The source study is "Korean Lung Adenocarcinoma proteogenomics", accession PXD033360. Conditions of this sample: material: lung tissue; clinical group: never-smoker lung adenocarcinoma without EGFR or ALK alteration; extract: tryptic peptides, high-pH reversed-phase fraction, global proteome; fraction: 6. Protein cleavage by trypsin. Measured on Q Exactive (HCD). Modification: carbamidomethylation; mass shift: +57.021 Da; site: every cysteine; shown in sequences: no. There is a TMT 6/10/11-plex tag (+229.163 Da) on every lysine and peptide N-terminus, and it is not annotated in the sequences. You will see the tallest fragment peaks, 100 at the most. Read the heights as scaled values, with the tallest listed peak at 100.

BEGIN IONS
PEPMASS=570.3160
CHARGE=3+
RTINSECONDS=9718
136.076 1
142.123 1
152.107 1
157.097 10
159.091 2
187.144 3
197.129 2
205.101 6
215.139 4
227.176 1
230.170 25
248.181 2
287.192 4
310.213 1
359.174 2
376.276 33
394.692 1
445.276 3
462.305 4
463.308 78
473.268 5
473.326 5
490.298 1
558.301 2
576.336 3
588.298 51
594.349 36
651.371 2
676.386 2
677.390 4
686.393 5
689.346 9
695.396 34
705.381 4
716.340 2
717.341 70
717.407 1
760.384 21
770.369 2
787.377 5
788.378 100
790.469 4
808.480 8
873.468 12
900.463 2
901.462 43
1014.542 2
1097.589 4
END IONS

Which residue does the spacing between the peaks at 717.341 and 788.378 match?
gap=71.037; residue=alanine (A); residue mass=71.037

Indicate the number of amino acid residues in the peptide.
The peptide has 11 residues.

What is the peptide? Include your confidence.
GWDEALLTMSK - 99%

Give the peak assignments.
| m/z | ion |
|---|---|
| 159.091 | imm. W |
| 187.144 | internal LT-CO |
| 197.129 | internal LT-H2O |
| 215.139 | internal LT |
| 227.176 | internal LL |
| 230.170 | cleaved tag |
| 287.192 | b1 |
| 376.276 | y1 |
| 445.276 | a2 |
| 463.308 | y2 |
| 473.268 | b2 |
| 576.336 | y3-H2O |
| 588.298 | b3 |
| 594.349 | y3 |
| 677.390 | y4-H2O |
| 689.346 | a4 |
| 695.396 | y4 |
| 717.341 | b4 |
| 760.384 | a5 |
| 770.369 | b5-H2O |
| 788.378 | b5 |
| 790.469 | y5-H2O |
| 808.480 | y5 |
| 873.468 | a6 |
| 901.462 | b6 |
| 1014.542 | b7 |
| 1097.589 | b8-H2O |

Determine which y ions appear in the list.
y1, y2, y3, y4 and y5.

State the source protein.
Peptidyl-prolyl cis-trans isomerase FKBP3 (FKBP3, Q00688), residues 174 to 184.

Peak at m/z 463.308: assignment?
The ion y2 accounts for m/z 463.308: the last 2 residues (SK), charge 1+.

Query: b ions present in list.
b1, b2, b3, b4, b5, b6 and b7.